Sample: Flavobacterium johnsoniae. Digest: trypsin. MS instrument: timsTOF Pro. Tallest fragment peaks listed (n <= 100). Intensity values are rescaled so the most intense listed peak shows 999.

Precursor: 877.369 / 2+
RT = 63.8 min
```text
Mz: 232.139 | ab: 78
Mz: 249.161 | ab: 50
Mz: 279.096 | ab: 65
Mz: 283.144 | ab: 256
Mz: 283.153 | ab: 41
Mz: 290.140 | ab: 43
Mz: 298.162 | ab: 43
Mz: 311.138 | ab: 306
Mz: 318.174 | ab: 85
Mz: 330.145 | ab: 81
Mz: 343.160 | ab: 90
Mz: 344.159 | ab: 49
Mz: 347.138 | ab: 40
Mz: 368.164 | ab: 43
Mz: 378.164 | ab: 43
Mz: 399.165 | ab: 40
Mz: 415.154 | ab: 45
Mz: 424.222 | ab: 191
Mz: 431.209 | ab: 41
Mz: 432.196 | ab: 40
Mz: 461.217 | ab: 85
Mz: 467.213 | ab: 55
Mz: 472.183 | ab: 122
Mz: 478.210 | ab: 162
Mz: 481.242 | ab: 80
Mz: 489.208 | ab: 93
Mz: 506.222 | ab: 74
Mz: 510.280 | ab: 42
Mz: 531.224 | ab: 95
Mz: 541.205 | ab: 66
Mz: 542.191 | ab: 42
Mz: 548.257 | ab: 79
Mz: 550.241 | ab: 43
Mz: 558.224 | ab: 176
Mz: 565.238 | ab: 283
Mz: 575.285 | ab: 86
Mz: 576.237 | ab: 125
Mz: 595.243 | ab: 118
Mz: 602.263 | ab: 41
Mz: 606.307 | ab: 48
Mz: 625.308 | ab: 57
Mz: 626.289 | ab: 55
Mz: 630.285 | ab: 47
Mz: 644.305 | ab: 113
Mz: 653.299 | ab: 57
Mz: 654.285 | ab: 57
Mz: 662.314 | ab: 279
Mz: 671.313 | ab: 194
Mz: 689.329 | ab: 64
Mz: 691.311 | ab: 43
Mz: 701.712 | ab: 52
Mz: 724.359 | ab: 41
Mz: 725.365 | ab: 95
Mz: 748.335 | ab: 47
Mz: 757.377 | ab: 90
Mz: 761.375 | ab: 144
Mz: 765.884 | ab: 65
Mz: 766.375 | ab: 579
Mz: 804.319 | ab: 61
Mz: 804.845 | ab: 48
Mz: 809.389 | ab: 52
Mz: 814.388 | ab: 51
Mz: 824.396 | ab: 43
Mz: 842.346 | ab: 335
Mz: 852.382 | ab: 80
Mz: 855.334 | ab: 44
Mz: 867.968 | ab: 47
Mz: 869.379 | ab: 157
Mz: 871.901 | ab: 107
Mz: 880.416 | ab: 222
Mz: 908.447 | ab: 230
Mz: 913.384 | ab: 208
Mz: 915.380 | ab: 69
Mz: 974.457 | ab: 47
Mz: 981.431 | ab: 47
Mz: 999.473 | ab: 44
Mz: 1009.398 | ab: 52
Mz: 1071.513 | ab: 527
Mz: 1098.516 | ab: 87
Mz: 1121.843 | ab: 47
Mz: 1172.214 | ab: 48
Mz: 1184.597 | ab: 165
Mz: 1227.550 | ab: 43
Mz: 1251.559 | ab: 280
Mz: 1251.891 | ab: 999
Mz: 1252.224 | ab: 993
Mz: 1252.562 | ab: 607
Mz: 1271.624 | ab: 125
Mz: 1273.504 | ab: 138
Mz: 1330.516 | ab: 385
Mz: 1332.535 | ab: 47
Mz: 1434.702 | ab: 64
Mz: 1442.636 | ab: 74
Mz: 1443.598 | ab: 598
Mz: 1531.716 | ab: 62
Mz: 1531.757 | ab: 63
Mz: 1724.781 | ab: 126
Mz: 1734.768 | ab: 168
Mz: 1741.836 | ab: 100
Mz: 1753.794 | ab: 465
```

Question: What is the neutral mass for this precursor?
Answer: 1752.723 Da, i.e. (m/z − 1.00728) × 2.

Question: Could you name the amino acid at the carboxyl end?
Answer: Arginine, R.

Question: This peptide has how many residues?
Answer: Its length is 16 residues.

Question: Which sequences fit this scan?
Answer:
1) FYLGGDGMANYSMDGR [99%]

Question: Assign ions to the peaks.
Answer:
- 232.14: y2
- 283.14: a2
- 311.14: b2
- 330.15: y3-NH3
- 343.16: internal-LGGD
- 424.22: b3
- 478.21: y4
- 481.24: b4
- 565.24: y5
- 653.30: b6
- 842.35: y7
- 913.38: y8
- 1009.40: b10-NH3
- 1273.50: y12
- 1330.52: y13
- 1443.60: y14

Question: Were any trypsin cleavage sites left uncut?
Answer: Zero missed sites.

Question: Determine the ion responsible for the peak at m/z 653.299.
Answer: The signal at m/z 653.299 is annotated b6: the first 6 residues (FYLGGD), charge 1+.